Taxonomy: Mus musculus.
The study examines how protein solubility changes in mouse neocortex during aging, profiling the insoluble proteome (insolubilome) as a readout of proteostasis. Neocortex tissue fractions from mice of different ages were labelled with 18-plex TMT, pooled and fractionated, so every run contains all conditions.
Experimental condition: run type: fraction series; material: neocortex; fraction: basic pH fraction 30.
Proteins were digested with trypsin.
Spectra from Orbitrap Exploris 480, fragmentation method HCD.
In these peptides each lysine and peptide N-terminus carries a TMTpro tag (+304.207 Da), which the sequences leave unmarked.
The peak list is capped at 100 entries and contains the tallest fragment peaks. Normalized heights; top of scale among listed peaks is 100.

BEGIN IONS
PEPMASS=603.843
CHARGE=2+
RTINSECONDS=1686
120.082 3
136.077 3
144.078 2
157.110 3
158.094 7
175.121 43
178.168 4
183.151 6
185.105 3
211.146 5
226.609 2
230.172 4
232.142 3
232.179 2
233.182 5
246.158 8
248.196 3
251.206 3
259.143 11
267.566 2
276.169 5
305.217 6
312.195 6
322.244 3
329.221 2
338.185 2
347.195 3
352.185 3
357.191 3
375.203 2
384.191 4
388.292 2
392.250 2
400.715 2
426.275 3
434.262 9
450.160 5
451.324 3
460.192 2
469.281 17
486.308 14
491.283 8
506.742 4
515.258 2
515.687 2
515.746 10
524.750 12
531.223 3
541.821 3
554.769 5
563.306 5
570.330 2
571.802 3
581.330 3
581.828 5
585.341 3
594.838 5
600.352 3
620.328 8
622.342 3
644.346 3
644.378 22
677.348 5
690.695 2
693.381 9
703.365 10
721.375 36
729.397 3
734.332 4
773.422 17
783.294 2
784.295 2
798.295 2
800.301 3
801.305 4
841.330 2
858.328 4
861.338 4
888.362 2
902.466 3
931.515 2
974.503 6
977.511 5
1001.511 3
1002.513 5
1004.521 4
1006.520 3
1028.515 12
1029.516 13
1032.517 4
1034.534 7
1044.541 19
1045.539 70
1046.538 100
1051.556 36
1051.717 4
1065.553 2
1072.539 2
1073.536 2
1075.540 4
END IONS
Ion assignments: 175.121 [y1], 276.169 [y2], 486.308 [y4], 644.378 [y6], 773.422 [y7], 434.262 [b1], 563.306 [b2], 620.328 [b3], 721.375 [b4], 931.515 [b6], 157.110 [y1-H2O], 158.094 [y1-NH3], 259.143 [y2-NH3], 469.281 [y4-NH3], 570.330 [y5-NH3], 703.365 [b4-H2O], 693.381 [a4], 594.838 [precursor-H2O^2], 312.195 [internal-TPL], 305.217 [intact tag]
Interpretation: EEGTPLTR 0.99
Molecular formula: C45[13C]7H88N12[15N]2O18
Explained intensity: 31%
Species: Mus musculus
Measured neutral mass: 1205.671 Da
Residues whose order the peaks leave open: P5-L6